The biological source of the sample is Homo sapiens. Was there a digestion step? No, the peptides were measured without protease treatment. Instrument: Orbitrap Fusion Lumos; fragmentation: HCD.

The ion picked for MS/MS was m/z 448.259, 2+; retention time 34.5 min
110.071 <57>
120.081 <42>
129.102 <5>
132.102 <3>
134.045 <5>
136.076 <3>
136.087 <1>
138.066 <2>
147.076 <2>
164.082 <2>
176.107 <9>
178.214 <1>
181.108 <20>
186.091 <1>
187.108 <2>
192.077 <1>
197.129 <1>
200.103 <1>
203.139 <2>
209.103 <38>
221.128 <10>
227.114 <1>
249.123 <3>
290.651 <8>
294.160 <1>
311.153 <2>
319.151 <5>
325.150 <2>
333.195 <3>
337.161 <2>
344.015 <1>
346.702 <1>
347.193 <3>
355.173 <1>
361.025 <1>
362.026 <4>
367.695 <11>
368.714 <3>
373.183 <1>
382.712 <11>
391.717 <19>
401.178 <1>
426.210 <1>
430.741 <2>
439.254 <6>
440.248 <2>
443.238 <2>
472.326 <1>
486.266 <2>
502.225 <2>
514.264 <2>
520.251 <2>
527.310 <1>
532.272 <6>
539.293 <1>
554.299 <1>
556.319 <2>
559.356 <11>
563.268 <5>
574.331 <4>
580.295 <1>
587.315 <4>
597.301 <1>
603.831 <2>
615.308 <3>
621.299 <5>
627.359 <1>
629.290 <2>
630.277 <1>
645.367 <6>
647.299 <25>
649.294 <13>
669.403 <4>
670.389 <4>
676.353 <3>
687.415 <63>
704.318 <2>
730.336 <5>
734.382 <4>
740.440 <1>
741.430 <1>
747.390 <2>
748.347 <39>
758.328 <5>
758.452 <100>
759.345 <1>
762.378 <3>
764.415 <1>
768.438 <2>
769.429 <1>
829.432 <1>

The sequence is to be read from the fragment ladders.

Precursor m/z 448.259 at 2+ works out to 894.503 Da neutral mass.

The y ladder begins at 19.018 (water plus a proton) and is read from the C-terminus:
y1 132.102: +113.084 = L/I
y2 203.139: +71.037 = A
y4 472.326: +269.187 = possibly L/I + R (order not shown)
y5 559.356: +87.030 = S
y6 687.415: +128.059 = Q
y7 758.452: +71.037 = A
The whole peptide (MH+) lies 137.06 above the last y ion, matching H

b ladder, read from the N-terminal end, beginning with a proton (1.007):
b2 209.103: +208.096 = possibly A + H (order not shown)
b3 337.161: +128.058 = Q
b5 580.295: +243.134 = possibly D + K, or R + S (order not shown)
b7 764.415: +184.120 = possibly A + L/I (order not shown)
From the last b ion up to MH+ less water: 113.09 = L/I

Across the two ladders, b 580.295 to the complement of y 472.326: 156.10 = R
Across the two ladders, b 580.295 to the complement of y 203.139: 113.08 = L/I

The peptide in the match is HAQSRIAL, at 894.504 Da by calculation. Caveat: nothing in these steps tells L from I.

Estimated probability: 99%
Fragment assignments: immonium H at 110.071, y1 at 132.102, a2 at 181.108, internal AQ at 200.103, y2 at 203.139, b2 at 209.103, b5++ at 290.651, b3-H2O at 319.151, b3 at 337.161, b6++ at 347.193, b7++ at 382.712, prec-H2O++ at 439.254, internal AQSR at 443.238, y4 at 472.326, y5 at 559.356, b5-NH3 at 563.268, b5 at 580.295, y6-H2O at 669.403, y6-NH3 at 670.389, b6-NH3 at 676.353, y6 at 687.415, y7-H2O at 740.440, y7-NH3 at 741.430, b7-NH3 at 747.390, y7 at 758.452, b7 at 764.415